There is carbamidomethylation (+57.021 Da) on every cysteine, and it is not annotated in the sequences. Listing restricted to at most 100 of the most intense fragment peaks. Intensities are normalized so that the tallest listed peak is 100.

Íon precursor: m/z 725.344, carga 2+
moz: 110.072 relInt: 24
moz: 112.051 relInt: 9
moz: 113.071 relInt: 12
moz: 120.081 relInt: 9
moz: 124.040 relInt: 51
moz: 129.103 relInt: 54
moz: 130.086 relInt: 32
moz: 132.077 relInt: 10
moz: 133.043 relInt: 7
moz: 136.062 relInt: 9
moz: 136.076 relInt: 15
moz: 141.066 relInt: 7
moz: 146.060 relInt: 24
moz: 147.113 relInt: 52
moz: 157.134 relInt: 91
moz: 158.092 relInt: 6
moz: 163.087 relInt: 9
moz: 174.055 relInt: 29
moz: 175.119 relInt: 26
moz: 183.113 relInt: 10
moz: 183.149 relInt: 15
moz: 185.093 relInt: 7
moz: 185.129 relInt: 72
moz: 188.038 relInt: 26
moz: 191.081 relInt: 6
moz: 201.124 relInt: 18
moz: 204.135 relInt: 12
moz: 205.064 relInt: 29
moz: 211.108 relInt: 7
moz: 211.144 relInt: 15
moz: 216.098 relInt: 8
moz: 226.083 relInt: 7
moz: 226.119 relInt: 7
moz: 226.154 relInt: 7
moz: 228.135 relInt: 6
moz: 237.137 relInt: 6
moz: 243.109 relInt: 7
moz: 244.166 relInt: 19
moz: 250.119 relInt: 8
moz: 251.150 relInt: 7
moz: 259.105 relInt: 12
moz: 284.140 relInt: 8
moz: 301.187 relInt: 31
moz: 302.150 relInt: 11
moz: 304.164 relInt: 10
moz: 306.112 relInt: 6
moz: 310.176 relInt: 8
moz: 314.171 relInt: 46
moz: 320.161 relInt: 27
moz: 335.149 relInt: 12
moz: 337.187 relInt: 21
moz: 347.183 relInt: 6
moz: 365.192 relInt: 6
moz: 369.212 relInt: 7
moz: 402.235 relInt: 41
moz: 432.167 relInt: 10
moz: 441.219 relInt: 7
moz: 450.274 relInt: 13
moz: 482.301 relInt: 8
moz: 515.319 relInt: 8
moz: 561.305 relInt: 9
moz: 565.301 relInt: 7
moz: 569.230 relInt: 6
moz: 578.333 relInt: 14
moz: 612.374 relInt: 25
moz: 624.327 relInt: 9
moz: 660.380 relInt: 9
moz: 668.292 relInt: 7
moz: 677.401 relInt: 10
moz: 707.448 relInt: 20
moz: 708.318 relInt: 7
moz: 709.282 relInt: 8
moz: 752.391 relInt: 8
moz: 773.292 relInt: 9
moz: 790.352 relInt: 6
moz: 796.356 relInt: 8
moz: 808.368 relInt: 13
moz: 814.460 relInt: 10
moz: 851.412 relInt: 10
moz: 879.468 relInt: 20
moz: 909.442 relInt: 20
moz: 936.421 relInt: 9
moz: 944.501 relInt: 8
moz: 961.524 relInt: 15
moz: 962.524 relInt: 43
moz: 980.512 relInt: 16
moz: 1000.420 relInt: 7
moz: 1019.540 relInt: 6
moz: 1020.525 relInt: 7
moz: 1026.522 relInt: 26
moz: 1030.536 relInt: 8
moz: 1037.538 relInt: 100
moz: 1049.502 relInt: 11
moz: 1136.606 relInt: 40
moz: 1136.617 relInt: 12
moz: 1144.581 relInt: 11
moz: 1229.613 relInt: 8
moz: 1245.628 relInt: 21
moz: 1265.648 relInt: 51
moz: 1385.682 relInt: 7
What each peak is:
  129.103 y1-H2O
  147.113 y1
  130.086 y1-NH3
  205.064 b2
  320.161 y2-NH3
  110.072 imm. H
  1245.628 y10
  337.187 y2
  578.333 y4
  450.274 y3
  1049.502 b10-CH4SO
  1144.581 y9
  677.401 y5
  814.460 y6
  936.421 b9-CH4SO
  561.305 y4-NH3
  773.292 b7
  660.380 y5-NH3
  1030.536 y8
  141.066 b2-CH4SO
  1000.420 b9
  306.112 b3
Peptide candidates: {"GM(+15.99)TNSEHVQLW(+3.99)K": "highly likely, 90%"}
Mods: oxidation on M2 and oxidation to kynurenine on W11 | Chemical formula: C61H96N18O21S | Matched intensity: 23% | Bonds covered: 9 of 11 | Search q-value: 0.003 | Measured neutral mass: 1448.673 Da | Stretches of unproven order: G1-M2, S5-E6

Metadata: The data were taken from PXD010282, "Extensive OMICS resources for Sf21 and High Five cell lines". Organisms in this study: Spodoptera frugiperda and Trichoplusia ni. Recorded for this sample: strain: Sf21; material: cells; extract: tryptic peptides, high pH reversed-phase prefractionated; method: MaxQuant Andromeda peak list, HCD FTMS. Peptides were produced with trypsin as the protease. Where isotope peaks gave a fragment's charge, it was converted to its singly charged m/z.